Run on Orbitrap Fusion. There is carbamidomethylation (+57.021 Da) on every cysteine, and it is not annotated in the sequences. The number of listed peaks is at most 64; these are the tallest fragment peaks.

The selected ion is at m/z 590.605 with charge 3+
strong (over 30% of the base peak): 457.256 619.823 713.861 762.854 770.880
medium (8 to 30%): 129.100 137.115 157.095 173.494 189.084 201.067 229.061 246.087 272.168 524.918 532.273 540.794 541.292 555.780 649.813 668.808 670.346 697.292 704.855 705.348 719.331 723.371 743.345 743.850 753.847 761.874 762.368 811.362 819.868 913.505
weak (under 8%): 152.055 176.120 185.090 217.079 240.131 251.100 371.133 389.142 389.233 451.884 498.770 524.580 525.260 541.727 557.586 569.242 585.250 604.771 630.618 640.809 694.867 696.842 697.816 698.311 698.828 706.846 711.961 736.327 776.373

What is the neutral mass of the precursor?
Take the m/z, subtract 1.00728, multiply what remains by 3, and you get 1768.793 Da.

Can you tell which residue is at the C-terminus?
Lysine, symbol K.

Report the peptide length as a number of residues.
It contains 15 residues.

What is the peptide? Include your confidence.
MNSTGGQT(+79.97)PRRDLEK (99%)

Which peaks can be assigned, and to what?
m/z 129.100: y1-H2O+
m/z 189.084: int(ST)
m/z 229.061: b2-NH3+
m/z 246.087: b2+
m/z 389.233: y3+
m/z 457.256: y7++
m/z 498.770: y8-H3PO4++
m/z 619.823: y11-H3PO4++
m/z 668.808: y11++
m/z 670.346: y12-H3PO4++
m/z 698.828: b13-H3PO4++
m/z 713.861: y13-H3PO4++
m/z 719.331: y12++
m/z 753.847: y13-H2O++
m/z 762.854: y13++
m/z 770.880: y14-H3PO4++
m/z 811.362: y14-NH3++
m/z 819.868: y14++
m/z 913.505: y7+

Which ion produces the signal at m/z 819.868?
The ion y14++ accounts for m/z 819.868: the last 14 residues (NSTGGQTPRRDLEK), charge 2+.